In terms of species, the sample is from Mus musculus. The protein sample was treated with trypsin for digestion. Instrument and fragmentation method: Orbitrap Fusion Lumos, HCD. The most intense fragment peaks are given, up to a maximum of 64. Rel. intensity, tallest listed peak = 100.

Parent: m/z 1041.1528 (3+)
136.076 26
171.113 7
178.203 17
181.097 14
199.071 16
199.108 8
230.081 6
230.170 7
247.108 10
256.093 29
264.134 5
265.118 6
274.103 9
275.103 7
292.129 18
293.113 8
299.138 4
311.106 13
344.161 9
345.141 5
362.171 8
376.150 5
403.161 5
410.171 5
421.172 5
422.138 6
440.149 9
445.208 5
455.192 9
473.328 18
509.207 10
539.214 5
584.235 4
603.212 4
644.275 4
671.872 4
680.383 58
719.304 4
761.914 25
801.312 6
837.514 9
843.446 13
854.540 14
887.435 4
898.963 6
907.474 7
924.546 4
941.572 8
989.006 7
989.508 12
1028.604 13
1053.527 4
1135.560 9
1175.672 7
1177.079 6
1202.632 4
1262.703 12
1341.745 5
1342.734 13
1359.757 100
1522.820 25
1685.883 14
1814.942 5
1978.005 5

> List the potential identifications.
1. DTGAPTYM[Oxidation]YEYQYYPSFSSPQRPK[TMT6plex]: fairly confident, 95%

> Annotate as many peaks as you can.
{"imm. Y": 136.076, "int PT-CO": 171.113, "int PT-H2O": 181.097, "b2-H2O+": 199.071, "int PT": 199.108, "cleaved tag": 230.170, "int TY-H2O": 247.108, "b3-H2O+": 256.093, "int YQ-CO": 264.134, "int TY": 265.118, "b3+": 274.103, "int YE-H2O": 275.103, "int YQ": 292.129, "int YE": 293.113, "int YM[Oxidation]": 311.106, "int PTY-H2O": 344.161, "b4+": 345.141, "int PTY": 362.171, "int EYQ-H2O": 403.161, "int EYQ": 421.172, "int M[Oxidation]YE-H2O": 422.138, "int M[Oxidation]YE": 440.149, "int YQY": 455.192, "y2+": 473.328, "int PTYM[Oxidation]": 509.207, "int YEYQ": 584.235, "int YM[Oxidation]YE": 603.212, "y10-NH3++": 671.872, "y10++": 680.383, "y11++": 761.914, "int PTYM[Oxidation]YE": 801.312, "y5-NH3+": 837.514, "y12++": 843.446, "y5+": 854.540, "y13-NH3++": 898.963, "y13++": 907.474, "y6-NH3+": 924.546, "y6+": 941.572, "y14++": 989.006, "y14++ 13C": 989.508, "y7+": 1028.604, "y15++": 1053.527, "y8+": 1175.672, "y9+": 1262.703, "y10-H2O+": 1341.745, "y10-NH3+": 1342.734, "y10+": 1359.757, "y11+": 1522.820, "y12+": 1685.883}

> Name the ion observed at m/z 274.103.
Identity of m/z 274.103: b3+ - the first 3 residues (DTG), charge 1+.

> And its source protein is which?
Carboxylesterase 1F (Ces1f, Q91WU0), residues 437 to 460.

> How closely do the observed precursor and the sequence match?
With a calculated m/z of 1041.1532, the error comes to -0.4 ppm.